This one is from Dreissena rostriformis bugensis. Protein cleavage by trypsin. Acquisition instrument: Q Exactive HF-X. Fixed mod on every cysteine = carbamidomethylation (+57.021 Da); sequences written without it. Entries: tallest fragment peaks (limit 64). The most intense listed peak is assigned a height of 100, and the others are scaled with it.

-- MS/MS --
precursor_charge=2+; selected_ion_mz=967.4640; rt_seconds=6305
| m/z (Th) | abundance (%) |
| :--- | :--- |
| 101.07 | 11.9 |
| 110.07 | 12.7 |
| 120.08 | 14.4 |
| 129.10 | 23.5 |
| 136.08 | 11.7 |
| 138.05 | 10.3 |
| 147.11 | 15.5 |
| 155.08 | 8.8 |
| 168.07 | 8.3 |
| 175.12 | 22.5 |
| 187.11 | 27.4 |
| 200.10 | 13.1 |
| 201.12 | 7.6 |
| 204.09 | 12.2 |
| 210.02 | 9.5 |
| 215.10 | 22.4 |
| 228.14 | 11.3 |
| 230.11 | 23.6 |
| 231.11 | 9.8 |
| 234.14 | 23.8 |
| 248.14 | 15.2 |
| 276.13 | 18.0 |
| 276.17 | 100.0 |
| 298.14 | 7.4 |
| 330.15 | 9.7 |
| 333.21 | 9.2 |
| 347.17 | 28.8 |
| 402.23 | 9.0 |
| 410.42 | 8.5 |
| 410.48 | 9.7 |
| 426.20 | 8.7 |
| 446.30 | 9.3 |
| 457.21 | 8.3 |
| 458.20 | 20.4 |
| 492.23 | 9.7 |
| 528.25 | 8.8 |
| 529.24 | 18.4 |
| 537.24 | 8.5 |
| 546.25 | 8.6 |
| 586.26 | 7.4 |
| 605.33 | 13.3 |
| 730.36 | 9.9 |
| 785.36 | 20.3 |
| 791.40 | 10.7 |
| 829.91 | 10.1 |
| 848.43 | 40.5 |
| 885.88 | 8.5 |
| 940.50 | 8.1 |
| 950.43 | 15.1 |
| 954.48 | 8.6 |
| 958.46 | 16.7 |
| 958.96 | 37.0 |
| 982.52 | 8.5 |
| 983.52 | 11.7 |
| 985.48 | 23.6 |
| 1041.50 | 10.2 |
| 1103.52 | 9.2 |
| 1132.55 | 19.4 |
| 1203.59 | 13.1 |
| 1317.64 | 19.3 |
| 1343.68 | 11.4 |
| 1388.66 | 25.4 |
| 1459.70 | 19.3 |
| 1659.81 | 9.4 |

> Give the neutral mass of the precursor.
It is 1932.913 Da, since (m/z − 1.00728) × 2 gives that value.

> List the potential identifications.
QFAQAANAFHGWLTDTR
How sure: 99%
Close rivals: n/a

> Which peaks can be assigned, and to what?
101.07: a1, 110.07: H immonium, 120.08: F immonium, 175.12: y1, 200.10: AQ internal, 248.14: a2, 276.13: b2, 276.17: y2, 330.15: b3-NH3, 347.17: b3, 457.21: b4-H2O, 458.20: b4-NH3, 492.23: y4, 528.25: b5-H2O, 529.24: b5-NH3, 605.33: y5, 730.36: y13^2, 785.36: b8-NH3, 791.40: y6, 829.91: y15^2, 848.43: y7, 958.46: precursor-H2O^2, 958.96: precursor-NH3^2, 985.48: y8, 1132.55: y9, 1203.59: y10, 1317.64: y11, 1388.66: y12, 1459.70: y13

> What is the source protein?
SH3 domain-containing protein (DPMN_194384, A0A9D3XYY4, Dreissena polymorpha), residues 1860 to 1876; the same sequence is also encoded elsewhere (other genes: 1).

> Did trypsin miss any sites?
None.

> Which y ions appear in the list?
y1, y2, y4, y5, y6, y7, y8, y9, y10, y11, y12, y13 and y15.

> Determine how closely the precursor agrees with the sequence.
m/z calculated: 967.4688. Resulting error: -5.0 ppm.